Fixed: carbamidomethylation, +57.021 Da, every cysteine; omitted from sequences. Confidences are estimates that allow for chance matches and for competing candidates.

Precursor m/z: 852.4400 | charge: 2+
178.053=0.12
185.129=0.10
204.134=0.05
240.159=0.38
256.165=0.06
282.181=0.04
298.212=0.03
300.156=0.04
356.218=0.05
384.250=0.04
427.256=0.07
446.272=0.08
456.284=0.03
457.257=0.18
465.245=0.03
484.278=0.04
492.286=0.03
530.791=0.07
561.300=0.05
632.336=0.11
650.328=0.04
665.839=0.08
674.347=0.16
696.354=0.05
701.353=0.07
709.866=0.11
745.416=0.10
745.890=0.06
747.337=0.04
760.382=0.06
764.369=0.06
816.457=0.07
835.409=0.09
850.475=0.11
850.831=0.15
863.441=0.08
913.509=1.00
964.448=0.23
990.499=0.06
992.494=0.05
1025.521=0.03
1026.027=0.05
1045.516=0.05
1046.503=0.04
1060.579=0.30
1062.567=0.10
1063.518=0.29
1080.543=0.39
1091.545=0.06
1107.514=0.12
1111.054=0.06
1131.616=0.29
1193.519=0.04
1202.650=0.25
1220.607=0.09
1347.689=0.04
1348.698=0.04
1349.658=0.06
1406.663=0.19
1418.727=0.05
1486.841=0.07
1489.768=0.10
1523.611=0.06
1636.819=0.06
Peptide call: ALIGELDEGWQTMLK
Confidence: 0.90
Elemental formula: C76H122N18O24S
Calculated monoisotopic mass: 1702.8600 Da
Matched intensity: 13%
Backbone bonds with an ion: 8 of 14
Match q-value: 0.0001
From protein: Probable thylakoid lumen protein sll0997 (sll0997, P73126)
Location: 269-283
Organism: Synechocystis sp.
Stretches of unproven order: A1-L2, G9-Q11, T12-K15
Fragment annotation:
| m/z | ion |
|---|---|
| 185.129 | b2 |
| 298.212 | b3 |
| 456.284 | a5 |
| 484.278 | b5 |
| 492.286 | y4 |
| 760.382 | y13^2 |
| 863.441 | y7 |
| 992.494 | y8 |
| 1107.514 | y9 |
| 1220.607 | y10 |
| 1349.658 | y11 |
| 1406.663 | y12 |

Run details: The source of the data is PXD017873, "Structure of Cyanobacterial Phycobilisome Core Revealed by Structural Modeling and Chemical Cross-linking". Organism(s): Synechocystis sp. PCC 6803 substr. GT-S. Sample details: treatment: BS3 chemical cross-linking. The peptides come from proteins digested with trypsin. Spectra were acquired on Q Exactive HF.